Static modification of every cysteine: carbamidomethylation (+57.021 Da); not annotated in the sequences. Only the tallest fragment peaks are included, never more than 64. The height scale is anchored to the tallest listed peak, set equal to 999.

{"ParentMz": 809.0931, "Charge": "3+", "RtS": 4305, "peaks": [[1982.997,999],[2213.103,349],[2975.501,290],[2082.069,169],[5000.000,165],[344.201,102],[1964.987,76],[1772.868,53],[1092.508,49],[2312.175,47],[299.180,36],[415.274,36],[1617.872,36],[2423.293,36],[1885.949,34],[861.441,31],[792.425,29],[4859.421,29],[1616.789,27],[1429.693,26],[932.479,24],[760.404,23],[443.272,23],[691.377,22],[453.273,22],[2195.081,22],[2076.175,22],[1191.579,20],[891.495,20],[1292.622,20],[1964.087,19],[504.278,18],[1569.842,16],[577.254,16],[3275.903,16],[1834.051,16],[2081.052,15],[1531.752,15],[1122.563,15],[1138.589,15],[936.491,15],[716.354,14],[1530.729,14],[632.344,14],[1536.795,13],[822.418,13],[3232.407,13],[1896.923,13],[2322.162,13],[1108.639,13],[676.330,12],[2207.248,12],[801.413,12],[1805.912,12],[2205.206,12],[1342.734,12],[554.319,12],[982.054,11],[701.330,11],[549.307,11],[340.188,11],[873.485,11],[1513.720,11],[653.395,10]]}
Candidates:
- LVMVPIELTHTVCATQQISER 99%
PTMs: only the fixed ones
Share of listed intensity explained: 68%
Backbone bonds with an ion: 17 of 20
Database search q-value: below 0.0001
Observed mass: 2424.257 Da
Order taken from the database: I18-R21
Labelled peaks:
internal-PIE: 340.188
b3: 344.201
a4: 415.274
b4: 443.272
internal-PIEL: 453.273
y4: 504.278
internal-PIELT: 554.319
y5: 632.344
internal-PIELTH: 691.377
y6: 760.404
y14^2: 822.418
y7: 861.441
y8: 932.479
y9: 1092.508
y10: 1191.579
y11: 1292.622
y12: 1429.693
y13-NH3: 1513.720
y13: 1530.729
y15: 1772.868
y16: 1885.949
y17-H2O: 1964.987
y17: 1982.997
y18: 2082.069
y19-H2O: 2195.081
y19: 2213.103
y20: 2312.175

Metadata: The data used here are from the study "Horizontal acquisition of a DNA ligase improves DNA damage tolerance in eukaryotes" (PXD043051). This one is from Adineta vaga. Sample conditions: material: whole animal soluble protein extract. The digest was prepared with trypsin. The data come from timsTOF Pro.